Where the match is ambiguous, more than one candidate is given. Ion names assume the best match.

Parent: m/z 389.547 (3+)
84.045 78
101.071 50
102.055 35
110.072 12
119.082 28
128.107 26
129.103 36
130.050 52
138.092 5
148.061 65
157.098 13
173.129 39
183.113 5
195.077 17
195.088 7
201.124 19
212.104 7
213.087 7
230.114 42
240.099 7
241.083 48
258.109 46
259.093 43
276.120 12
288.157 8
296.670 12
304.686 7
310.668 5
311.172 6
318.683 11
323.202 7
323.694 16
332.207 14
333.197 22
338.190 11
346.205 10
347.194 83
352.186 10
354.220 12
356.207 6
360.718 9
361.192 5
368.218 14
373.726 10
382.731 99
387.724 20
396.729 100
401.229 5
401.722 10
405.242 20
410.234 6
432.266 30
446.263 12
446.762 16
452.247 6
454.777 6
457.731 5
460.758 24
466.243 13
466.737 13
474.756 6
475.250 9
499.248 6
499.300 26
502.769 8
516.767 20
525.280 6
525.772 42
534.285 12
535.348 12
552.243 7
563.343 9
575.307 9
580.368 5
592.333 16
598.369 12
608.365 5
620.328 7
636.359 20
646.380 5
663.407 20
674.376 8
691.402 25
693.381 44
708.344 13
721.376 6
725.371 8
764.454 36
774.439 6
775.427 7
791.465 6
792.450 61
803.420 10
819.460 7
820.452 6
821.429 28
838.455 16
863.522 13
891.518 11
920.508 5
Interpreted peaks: 84.05 [immonium E-H2O]; 101.07 [immonium Q]; 102.06 [immonium E]; 110.07 [immonium H]; 130.05 [y(1)-H2O]; 148.06 [y(1)]; 173.13 [a(2)]; 183.11 [b(2)-H2O]; 201.12 [b(2)]; 258.11 [y(2)-H2O]; 259.09 [y(2)-NH3]; 276.12 [y(2)]; 311.17 [b(3)-H2O]; 368.22 [b(6)++]; 387.72 [b(7)-H2O++]; 396.73 [b(7)++]; 446.26 [b(8)++]; 474.76 [y(8)-H2O++]; 475.25 [y(8)-NH3++]; 499.30 [internal TQLR]; 525.28 [y(9)-H2O++]; 525.77 [y(9)-NH3++]; 534.29 [y(9)++]; 552.24 [y(5)-NH3]; 598.37 [b(5)]; 708.34 [y(6)-NH3]; 725.37 [y(6)]; 764.45 [a(7)]; 774.44 [b(7)-H2O]; 775.43 [b(7)-NH3]; 792.45 [b(7)]; 820.45 [y(7)-H2O]; 821.43 [y(7)-NH3]; 838.46 [y(7)]; 863.52 [a(8)]; 891.52 [b(8)]
Possible sequences:
  VTQLRHGVQE [99%]
PTMs: none; Formula: C49H83N17O16; Monoisotopic mass: 1165.6204 Da; Intensity explained: 48%; Cleavages seen: 9 of 9; Organism: Homo sapiens; Neutral mass: 1165.619 Da

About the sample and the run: Organism: Homo sapiens. Recorded for this sample: material: cell lysate affinity pull-down; extract: anti-HA pull-down. Digestion enzyme: Glu-C. The spectra come from Orbitrap Fusion Lumos, and fragmentation was by HCD.